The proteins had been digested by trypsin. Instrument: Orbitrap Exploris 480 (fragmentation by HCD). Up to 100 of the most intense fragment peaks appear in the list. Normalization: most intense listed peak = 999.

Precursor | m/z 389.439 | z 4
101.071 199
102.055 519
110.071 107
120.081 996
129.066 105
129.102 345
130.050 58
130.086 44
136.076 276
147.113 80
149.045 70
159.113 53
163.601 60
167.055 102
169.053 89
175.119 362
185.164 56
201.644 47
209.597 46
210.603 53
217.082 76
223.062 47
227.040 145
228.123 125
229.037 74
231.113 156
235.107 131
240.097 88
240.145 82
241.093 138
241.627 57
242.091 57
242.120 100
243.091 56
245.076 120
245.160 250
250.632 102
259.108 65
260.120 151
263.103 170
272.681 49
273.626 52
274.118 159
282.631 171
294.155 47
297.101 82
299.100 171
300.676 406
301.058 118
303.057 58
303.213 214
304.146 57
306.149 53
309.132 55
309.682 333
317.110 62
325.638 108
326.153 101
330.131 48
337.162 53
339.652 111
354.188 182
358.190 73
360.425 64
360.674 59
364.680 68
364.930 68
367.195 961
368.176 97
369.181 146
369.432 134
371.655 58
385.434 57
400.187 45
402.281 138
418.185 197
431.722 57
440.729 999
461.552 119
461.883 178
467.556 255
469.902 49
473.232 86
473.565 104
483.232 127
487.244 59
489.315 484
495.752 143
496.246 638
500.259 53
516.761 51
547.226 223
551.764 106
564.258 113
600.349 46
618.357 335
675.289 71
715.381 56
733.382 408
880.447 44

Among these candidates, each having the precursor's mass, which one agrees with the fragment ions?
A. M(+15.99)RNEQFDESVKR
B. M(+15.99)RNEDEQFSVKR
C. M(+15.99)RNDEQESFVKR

A, that is, M(+15.99)RNEQFDESVKR.

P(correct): 99%
What each peak is: {"Imm-Q": 101.071, "Imm-E": 102.055, "Imm-F": 120.081, "y1": 175.119, "y3^2+": 201.644, "b3^2+": 209.597, "internal ES": 217.082, "internal FD-CO": 235.107, "b2-CH4SO": 240.145, "internal DE": 245.076, "y4^2+": 245.160, "internal FD": 263.103, "b4^2+": 274.118, "y7^3+": 294.155, "y5-H2O^2+": 300.676, "y2": 303.213, "b2": 304.146, "y5^2+": 309.682, "b3-CH4SO": 354.188, "y6-H2O^2+": 358.190, "y6^2+": 367.195, "y3": 402.281, "b3": 418.185, "y7-H2O^2+": 431.722, "y7^2+": 440.729, "y11^3+": 469.902, "b4-CH4SO": 483.232, "y4": 489.315, "y8-H2O^2+": 495.752, "y8-NH3^2+": 496.246, "b4": 547.226, "y5-H2O": 600.349, "y5": 618.357, "b5": 675.289, "y6": 733.382, "y7": 880.447}